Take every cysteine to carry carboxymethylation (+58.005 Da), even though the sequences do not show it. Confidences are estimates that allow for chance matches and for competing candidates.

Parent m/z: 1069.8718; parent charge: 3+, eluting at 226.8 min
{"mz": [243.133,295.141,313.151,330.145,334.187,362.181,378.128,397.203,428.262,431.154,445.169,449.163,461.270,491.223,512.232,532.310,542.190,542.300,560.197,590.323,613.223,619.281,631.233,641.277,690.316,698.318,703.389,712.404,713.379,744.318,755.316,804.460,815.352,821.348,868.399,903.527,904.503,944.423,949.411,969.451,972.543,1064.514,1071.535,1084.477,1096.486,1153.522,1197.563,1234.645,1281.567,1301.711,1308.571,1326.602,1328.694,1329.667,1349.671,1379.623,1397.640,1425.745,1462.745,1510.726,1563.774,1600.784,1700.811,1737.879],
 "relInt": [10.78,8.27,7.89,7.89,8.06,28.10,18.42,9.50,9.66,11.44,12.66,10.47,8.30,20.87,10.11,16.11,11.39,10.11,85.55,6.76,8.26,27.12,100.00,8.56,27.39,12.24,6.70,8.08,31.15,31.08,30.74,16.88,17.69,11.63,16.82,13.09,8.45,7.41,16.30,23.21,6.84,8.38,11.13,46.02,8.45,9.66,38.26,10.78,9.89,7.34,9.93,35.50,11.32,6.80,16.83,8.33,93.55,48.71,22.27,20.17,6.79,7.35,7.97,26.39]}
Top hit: [Gln->pyro-Glu]-QLHEQAMQFGQLLTHLDTTQQMIANSLK
Estimated probability: 99%
PTMs: cyclisation to pyroglutamate on the N-terminus
Precursor mass error: +2.6 ppm
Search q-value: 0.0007
Source protein: Dynactin subunit 2 (DCTN2, A0A8I3WML0)
Protein positions: 340-367
Taxon: Callithrix jacchus
Measured neutral mass: 3206.594 Da
Fragment ions:
m/z 334.19: a3
m/z 362.18: b3
m/z 461.27: y4
m/z 491.22: b4
m/z 532.31: y5
m/z 619.28: b5
m/z 641.28: b11^2
m/z 690.32: b6
m/z 821.35: b7
m/z 904.50: y8
m/z 949.41: b8
m/z 1096.49: b9
m/z 1153.52: b10
m/z 1234.65: y11
m/z 1281.57: b11
m/z 1349.67: y12
m/z 1462.75: y13

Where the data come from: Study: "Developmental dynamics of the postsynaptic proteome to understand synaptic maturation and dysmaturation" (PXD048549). The study's record names Callithrix jacchus and Mus musculus. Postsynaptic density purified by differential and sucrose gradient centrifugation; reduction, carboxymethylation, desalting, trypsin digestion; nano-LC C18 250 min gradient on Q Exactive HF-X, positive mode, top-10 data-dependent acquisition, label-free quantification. The sample: health: normal; time: adult; extract: postsynaptic density fraction. The protease used was trypsin. Fragmentation was carried out by HCD, with Q Exactive HF-X as the instrument.